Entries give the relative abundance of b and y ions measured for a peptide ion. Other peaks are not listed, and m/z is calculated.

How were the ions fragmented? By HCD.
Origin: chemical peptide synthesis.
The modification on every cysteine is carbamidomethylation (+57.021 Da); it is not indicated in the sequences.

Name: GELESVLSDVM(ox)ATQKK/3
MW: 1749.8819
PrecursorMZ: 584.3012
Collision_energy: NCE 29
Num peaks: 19
147.113 11 y1
187.071 48 b2
275.208 3 y2
300.155 17 b3
403.266 2 y3
411.231 8 y7^2
468.745 2 y8^2
512.261 19 y9^2
568.803 46 y10^2
575.351 10 y5
618.337 18 y11^2
661.853 100 y12^2
722.387 7 y6
726.374 74 y13^2
782.916 64 y14^2
821.455 9 y7
936.482 11 y8
1023.514 31 y9
1136.598 19 y10

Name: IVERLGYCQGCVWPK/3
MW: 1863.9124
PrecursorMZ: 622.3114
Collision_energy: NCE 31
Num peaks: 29
147.113 8 y1
213.160 22 b2
244.166 78 y2
334.708 1 b6^2
345.176 1 y5^2
430.245 24 y3
498.303 6 b4
517.731 3 y8^2
529.313 6 y4
560.284 1 b9^2
588.795 2 b10^2
611.388 4 b5
668.409 15 b6
689.344 7 y5
746.365 34 y6
762.366 10 y12^2
811.384 2 b13^2
826.887 100 y13^2
831.472 27 b7
874.424 15 y7
876.421 69 y14^2
991.503 9 b8
1034.455 6 y8
1119.562 2 b9
1176.583 2 b10
1197.518 2 y9
1336.614 1 b11
1367.624 1 y11
1435.682 3 b12

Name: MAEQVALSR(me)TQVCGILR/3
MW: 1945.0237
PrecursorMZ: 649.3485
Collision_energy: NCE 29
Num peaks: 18
175.119 3 y1
203.085 18 b2
332.127 9 b3
458.309 2 y4
460.186 10 b4
558.819 4 y9^2
559.254 4 b5
602.335 21 y10^2
618.339 4 y5
658.877 27 y11^2
694.396 100 y12^2
717.408 3 y6
743.930 57 y13^2
807.959 40 y14^2
872.480 37 y15^2
907.999 25 y16^2
946.514 4 y8
1101.572 1 b10

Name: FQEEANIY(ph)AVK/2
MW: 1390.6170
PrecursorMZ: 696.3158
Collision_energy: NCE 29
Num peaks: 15
147.113 24 y1
246.181 4 y2
276.134 90 b2
317.218 10 y3
405.177 22 b3
534.219 3 b4
560.248 37 y4
605.257 4 b5
673.332 18 y5
787.375 29 y6
832.384 4 b7
858.412 54 y7
987.455 41 y8
1116.497 100 y9
1245.519 3 b10

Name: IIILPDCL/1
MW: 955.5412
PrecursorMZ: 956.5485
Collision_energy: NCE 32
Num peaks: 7
227.175 98 b2
292.133 42 y2
340.259 54 b3
407.159 10 y3
453.344 2 b4
504.212 100 y4
617.296 23 y5

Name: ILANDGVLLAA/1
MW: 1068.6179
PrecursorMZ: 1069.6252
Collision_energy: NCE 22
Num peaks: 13
227.175 1 b2
387.260 2 y4
412.255 2 b4
527.282 7 b5
543.350 4 y6
584.304 2 b6
658.377 3 y7
683.372 69 b7
772.420 7 y8
796.456 80 b8
843.457 9 y9
909.540 98 b9
980.578 100 b10

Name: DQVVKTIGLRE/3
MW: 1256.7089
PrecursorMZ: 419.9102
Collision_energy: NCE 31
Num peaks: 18
148.060 15 y1
237.637 3 y4^2
244.093 44 b2
294.179 3 y5^2
304.162 7 y2
343.161 9 b3
408.751 40 y7^2
417.246 13 y3
442.230 3 b4
458.285 19 y8^2
474.267 100 y4
507.819 18 y9^2
570.325 3 b5
587.351 32 y5
671.372 11 b6
688.399 63 y6
816.494 20 y7
915.562 2 y8

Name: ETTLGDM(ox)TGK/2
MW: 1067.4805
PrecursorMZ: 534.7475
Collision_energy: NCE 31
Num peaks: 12
147.113 5 y1
204.134 6 y2
231.098 6 b2
305.182 7 y3
332.145 4 b3
369.179 8 y7^2
452.217 13 y4
567.244 9 y5
624.266 100 y6
737.350 25 y7
838.398 23 y8
939.445 3 y9

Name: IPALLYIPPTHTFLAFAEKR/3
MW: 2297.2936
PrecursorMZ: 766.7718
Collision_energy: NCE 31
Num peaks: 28
175.119 5 y1
211.144 8 b2
282.181 30 b3
303.214 7 y2
395.265 18 b4
503.294 2 y4
508.349 5 b5
610.333 2 y10^2
650.362 4 y5
659.382 1 b12^2
660.857 1 y11^2
671.413 10 b6
709.383 5 y12^2
721.399 5 y6
757.909 100 y13^2
784.497 3 b7
814.451 7 y14^2
834.483 4 y7
895.983 6 y15^2
952.525 6 y16^2
981.552 5 y8
1009.067 2 y17^2
1044.586 2 y18^2
1082.599 5 y9
1219.658 2 y10
1320.706 1 y11
1417.759 4 y12
1514.811 9 y13

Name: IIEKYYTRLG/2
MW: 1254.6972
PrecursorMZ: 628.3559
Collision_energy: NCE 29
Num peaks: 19
189.123 2 y2
227.175 49 b2
345.224 4 y3
356.218 14 b3
446.272 12 y4
450.751 25 y7^2
484.313 5 b4
515.272 51 y8^2
534.298 15 b8^2
571.814 40 y9^2
590.840 5 b9^2
609.336 46 y5
647.376 9 b5
772.399 100 y6
810.440 3 b6
900.494 45 y7
1029.536 86 y8
1067.588 2 b8
1142.620 9 y9